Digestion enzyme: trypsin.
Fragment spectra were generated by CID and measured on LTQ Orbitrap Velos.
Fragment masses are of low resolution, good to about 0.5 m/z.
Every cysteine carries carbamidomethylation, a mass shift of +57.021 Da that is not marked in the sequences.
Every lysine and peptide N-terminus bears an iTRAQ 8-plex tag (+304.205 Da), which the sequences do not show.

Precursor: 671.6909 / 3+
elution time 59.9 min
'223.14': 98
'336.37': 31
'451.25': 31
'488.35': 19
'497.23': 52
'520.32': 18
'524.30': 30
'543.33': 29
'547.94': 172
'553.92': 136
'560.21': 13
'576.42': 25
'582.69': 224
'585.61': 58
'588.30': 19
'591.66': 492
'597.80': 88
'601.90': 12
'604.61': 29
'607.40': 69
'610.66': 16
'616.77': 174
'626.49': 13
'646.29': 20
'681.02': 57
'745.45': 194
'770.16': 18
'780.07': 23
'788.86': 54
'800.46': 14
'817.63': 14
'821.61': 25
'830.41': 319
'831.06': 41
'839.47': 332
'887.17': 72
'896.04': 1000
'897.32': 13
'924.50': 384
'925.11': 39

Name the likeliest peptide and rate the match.
VRPGELEQFESTIGF (99%)

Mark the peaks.
223.14 y2
336.37 y3
524.30 y5
800.46 y7
607.40 b8^2+
681.02 b9^2+
745.45 b10^2+
788.86 b11^2+
839.47 b12^2+
896.04 b13^2+
924.50 b14^2+
780.07 b11-18^2+
830.41 b12-18^2+
887.17 b13-18^2+

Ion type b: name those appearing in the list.
b8, b9, b10, b11, b12, b13 and b14.